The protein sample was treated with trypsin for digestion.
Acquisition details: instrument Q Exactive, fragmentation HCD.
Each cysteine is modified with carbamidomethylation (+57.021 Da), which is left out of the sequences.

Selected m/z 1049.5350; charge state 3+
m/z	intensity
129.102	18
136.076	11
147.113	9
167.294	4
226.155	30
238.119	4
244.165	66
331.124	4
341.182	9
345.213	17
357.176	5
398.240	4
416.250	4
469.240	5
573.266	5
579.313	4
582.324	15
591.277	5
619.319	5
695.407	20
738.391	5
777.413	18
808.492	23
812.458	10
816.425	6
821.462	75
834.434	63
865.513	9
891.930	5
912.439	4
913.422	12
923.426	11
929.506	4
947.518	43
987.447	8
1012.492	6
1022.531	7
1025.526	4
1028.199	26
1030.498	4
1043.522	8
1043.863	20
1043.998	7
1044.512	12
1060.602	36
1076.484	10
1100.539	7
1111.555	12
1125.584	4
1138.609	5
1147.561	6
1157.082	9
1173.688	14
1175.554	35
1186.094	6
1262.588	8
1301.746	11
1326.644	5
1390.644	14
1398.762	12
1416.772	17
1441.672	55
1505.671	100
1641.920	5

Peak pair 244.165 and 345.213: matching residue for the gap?
The gap comes to 101.048. The residue that fits is threonine (T), residue mass 101.048.

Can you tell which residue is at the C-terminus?
K, lysine.

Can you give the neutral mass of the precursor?
3145.583 Da, i.e. (m/z − 1.00728) × 3.

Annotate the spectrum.
m/z 147.113: y1 +K
m/z 244.165: y2 +P
m/z 345.213: y3 +T
m/z 416.250: y4 +A
m/z 579.313: y5 +Y
m/z 777.413: y7 +PT
m/z 834.434: y8 +G
m/z 947.518: y9 +L
m/z 1060.602: y10 +L
m/z 1173.688: y11 +L
m/z 1301.746: y12 +Q
m/z 1416.772: y13 +D
m/z 1641.920: y15 +PK
m/z 821.462: y15++
m/z 619.319: b5
m/z 913.422: b7 +FM(ox)
m/z 1076.484: b8 +Y
m/z 1175.554: b9 +V
m/z 1262.588: b10 +S
m/z 1390.644: b11 +Q
m/z 1505.671: b12 +D
m/z 923.426: b15++ +PKD
m/z 987.447: b16++ +Q
m/z 1043.998: b17++ +L
m/z 1100.539: b18++ +L
m/z 1157.082: b19++ +L
m/z 129.102: y1-H2O
m/z 226.155: y2-H2O
m/z 398.240: y4-H2O
m/z 816.425: y8-H2O
m/z 929.506: y9-H2O
m/z 1398.762: y13-H2O
m/z 812.458: y15-H2O++
m/z 1012.492: b8-CH4SO
m/z 1111.555: b9-CH4SO
m/z 1326.644: b11-CH4SO
m/z 1441.672: b12-CH4SO
m/z 1147.561: a9
m/z 1028.199: precursor-CH4SO+++
m/z 1043.522: precursor-H2O+++
m/z 1043.863: precursor-NH3+++
m/z 331.124: int SQD
m/z 341.182: int DPK
m/z 357.176: int DQL
m/z 469.240: int QDPK
m/z 582.324: int PKDQL
m/z 695.407: int PKDQLL
m/z 136.076: immonium Y

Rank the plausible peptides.
AYLRDFM(ox)YVSQDPKDQLLLGPTYATPK (near certain)

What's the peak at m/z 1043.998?
m/z 1043.998 is assigned as b17++, that is, the first 17 residues (AYLRDFMYVSQDPKDQL), charge 2+.

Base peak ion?
The identity of the m/z 1505.671 peak is b12: the first 12 residues (AYLRDFMYVSQD), charge 1+.

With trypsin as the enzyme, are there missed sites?
Yes, 2: after R4 and K14.

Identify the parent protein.
Trifunctional enzyme subunit beta, mitochondrial (HADHB, P55084), residues 335 to 361.